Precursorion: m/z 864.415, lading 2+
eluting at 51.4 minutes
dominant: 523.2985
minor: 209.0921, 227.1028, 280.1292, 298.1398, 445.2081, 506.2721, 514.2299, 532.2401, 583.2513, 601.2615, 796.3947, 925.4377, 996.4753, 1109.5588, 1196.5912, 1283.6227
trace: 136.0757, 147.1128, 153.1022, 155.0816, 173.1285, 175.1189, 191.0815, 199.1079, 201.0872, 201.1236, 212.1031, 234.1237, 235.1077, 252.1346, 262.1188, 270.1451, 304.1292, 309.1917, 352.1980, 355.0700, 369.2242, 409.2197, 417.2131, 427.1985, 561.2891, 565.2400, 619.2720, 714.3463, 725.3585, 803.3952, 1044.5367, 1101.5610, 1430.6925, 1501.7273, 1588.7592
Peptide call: [Acetyl]-PSAFSSLAEASDPGPPR (very strong, 99%)
Molecular formula: C75H114N20O27
Protein: LIM domain-binding protein 3 (LDB3, O75112)
Observed mass: 1726.815 Da
Order not fixed by the main ion series: S11-D12, P13-G14
Ion assignments: 175.1189 y(1), 369.2242 y(3), 523.2985 y(5), 725.3585 y(7), 796.3947 y(8), 925.4377 y(9), 996.4753 y(10), 1109.5588 y(11), 1196.5912 y(12), 1283.6227 y(13), 1430.6925 y(14), 1501.7273 y(15), 1588.7592 y(16), 227.1028 b(2), 298.1398 b(3), 445.2081 b(4), 532.2401 b(5), 619.2720 b(6), 803.3952 b(8), 352.1980 y(3)-NH3, 409.2197 y(4)-NH3, 506.2721 y(5)-NH3, 209.0921 b(2)-H2O, 280.1292 b(3)-H2O, 427.1985 b(4)-H2O, 514.2299 b(5)-H2O, 601.2615 b(6)-H2O, 714.3463 b(7)-H2O, 199.1079 a(2), 270.1451 a(3), 417.2131 a(4), 155.0816 int. PG, 173.1285 int. SL-CO, 201.0872 int. AE, 201.1236 int. SL, 235.1077 int. FS, 252.1346 int. PGP

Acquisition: Species of origin: Homo sapiens. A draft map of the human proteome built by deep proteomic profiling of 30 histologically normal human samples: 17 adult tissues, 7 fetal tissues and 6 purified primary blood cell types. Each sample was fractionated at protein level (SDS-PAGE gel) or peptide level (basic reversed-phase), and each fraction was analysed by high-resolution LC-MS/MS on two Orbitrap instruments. Sample conditions: clinical group: histologically normal; time: fetal; material: heart; extract: SDS-PAGE gel protein fractionation; method: gel fractionation, LTQ Orbitrap Velos; fraction: 11. Proteolysis was carried out with trypsin. Precursor fragmentation: HCD.